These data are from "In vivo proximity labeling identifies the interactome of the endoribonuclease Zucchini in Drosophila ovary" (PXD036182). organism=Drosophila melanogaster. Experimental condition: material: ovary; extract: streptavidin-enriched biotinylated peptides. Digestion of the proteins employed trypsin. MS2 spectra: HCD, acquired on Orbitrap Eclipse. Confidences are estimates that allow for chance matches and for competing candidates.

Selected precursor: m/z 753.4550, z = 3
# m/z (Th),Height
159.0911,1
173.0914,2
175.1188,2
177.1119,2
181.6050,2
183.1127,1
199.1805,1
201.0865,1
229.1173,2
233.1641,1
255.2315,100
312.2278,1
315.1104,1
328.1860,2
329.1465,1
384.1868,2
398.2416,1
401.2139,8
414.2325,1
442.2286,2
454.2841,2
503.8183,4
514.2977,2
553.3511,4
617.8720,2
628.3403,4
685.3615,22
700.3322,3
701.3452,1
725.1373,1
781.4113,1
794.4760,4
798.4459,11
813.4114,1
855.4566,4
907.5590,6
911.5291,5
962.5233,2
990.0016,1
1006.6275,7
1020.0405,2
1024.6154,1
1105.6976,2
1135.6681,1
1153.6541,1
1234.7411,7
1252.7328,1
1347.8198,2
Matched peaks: 175.1188 is y1+ +R | 401.2139 is y3+ +PE | 514.2977 is y4+ +I | 628.3403 is y5+ +N | 685.3615 is y6+ +G | 798.4459 is y7+ +L | 911.5291 is y8+ +L | 1024.6154 is y9+ +L | 1153.6541 is y10+ +E | 1252.7328 is y11+ +V | 794.4760 is b7+ | 907.5590 is b8+ +I | 454.2841 is b8++ | 1006.6275 is b9+ +V | 503.8183 is b9++ | 1105.6976 is b10+ +V | 553.3511 is b10++ | 1234.7411 is b11+ +E | 617.8720 is b11++ | 1347.8198 is b12+ +L | 384.1868 is y3-NH3+ | 229.1173 is internal VE | 312.2278 is internal IVV | 328.1860 is internal VVE | 398.2416 is internal LLGN
Interpretation: (-17.03)-QTVQKLIIVVELLLGNIPER, probability 0.99
Elemental formula: C104H180N26O29; Protein match: Probable 26S proteasome non-ATPase regulatory subunit 3 (Rpn3, P25161); Position in protein: 287-306; Order not shown by the fragments: Q1-I7, P18-E19